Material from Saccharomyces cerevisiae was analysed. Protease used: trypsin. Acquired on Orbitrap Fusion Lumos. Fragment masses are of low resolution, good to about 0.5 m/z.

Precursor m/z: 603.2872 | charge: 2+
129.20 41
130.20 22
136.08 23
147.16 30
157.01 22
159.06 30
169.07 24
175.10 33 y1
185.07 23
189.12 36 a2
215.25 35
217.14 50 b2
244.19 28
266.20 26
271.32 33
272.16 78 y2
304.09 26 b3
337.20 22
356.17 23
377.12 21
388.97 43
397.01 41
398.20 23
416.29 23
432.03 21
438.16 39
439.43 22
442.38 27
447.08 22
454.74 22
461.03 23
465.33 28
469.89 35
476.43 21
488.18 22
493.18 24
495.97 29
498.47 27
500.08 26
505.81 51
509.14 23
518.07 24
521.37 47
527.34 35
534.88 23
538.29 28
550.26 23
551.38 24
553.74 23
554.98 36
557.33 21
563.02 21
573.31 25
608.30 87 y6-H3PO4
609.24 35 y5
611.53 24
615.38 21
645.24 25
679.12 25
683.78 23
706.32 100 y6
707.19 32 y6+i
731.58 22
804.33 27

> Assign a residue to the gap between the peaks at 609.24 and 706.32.
The difference is 97.08, which corresponds to proline (P), residue mass 97.05.

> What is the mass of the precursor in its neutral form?
1204.560 Da [(m/z − 1.00728) × 2].

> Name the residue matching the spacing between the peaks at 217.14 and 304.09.
Gap of 86.95 observed, consistent with residue mass 87.03 for serine (S).

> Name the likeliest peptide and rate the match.
SESPVPLGS[Phospho]PR
Confidence: very strong

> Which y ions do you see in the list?
y1, y2, y5 and y6.

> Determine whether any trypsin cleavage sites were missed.
It has none.

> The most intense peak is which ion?
mz=706.32; ion=y6; description=the last 6 residues (PLGSPR), charge 1+

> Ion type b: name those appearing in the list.
b2 and b3.